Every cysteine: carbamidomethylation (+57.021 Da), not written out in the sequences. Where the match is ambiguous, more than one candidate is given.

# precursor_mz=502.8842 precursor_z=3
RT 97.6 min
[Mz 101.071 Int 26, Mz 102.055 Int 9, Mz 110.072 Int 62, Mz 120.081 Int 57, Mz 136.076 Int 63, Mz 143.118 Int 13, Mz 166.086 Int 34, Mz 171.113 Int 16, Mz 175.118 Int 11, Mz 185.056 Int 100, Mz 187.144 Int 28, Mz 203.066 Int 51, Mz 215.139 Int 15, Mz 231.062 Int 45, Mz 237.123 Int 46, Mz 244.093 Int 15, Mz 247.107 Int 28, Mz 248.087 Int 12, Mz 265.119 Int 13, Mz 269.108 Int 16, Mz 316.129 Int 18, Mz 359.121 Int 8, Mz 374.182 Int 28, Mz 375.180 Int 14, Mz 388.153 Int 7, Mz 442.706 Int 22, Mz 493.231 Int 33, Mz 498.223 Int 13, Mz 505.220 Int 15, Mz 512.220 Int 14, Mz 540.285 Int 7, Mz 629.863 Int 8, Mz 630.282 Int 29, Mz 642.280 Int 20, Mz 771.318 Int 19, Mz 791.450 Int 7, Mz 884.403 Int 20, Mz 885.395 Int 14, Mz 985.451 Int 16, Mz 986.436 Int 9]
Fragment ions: 101.071 [Imm-Q]; 102.055 [Imm-E]; 110.072 [Imm-H]; 120.081 [Imm-F]; 136.076 [Imm-Y]; 166.086 [y1]; 187.144 [int TL-CO]; 203.066 [a2]; 215.139 [int TL]; 231.062 [b2]; 237.123 [y2]; 244.093 [int DQ]; 247.107 [int YT-H2O]; 265.119 [int YT]; 269.108 [int HM]; 359.121 [b3]; 374.182 [y3]; 442.706 [y7++]; 493.231 [y8++]; 505.220 [y4]; 630.282 [y10-NH3++]; 642.280 [y5]; 771.318 [y6]; 884.403 [y7]; 985.451 [y8]
Possible peptides: {"DDQYTLEHMHAF": "firm, 99%"}
Molecular formula: C66H91N17O22S | Share of listed intensity explained: 73% | Cleavages seen: 10 of 11 | Measured neutral mass: 1505.631 Da | Order not shown by the fragments: none

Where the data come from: The sample was prepared from Homo sapiens. Sample conditions: material: formalin-fixed paraffin-embedded tumor tissue; clinical group: diffuse large B-cell lymphoma; mixed: patient tumor and super-SILAC cell line standard; extract: tryptic peptides, strong anion exchange fractionation. The experiment used HCD for fragmentation.